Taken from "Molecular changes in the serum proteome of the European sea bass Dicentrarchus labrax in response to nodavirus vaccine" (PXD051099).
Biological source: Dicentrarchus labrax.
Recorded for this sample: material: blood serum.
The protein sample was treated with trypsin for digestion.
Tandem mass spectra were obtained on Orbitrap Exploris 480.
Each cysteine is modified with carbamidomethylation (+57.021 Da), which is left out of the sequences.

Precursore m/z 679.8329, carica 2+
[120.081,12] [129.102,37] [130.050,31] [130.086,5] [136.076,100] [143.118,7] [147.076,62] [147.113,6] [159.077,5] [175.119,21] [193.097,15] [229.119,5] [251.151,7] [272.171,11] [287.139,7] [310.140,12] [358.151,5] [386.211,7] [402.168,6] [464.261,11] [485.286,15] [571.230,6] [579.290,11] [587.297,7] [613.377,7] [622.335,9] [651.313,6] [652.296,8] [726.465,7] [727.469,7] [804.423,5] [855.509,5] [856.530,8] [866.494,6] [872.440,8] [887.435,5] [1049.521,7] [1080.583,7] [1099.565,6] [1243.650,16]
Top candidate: EKATNFLTSGYQ [30%]; or KEATNFLTSGYQ [5%]; or none of these [65%]
Two adjacent residues could be the other way round.
Measured neutral mass: 1357.651 Da
Fragment annotation (best match):
imm F 120.081
y1-NH3 130.050
imm Y 136.076
y1 147.076
y2 310.140
b7 804.423
b10 1049.521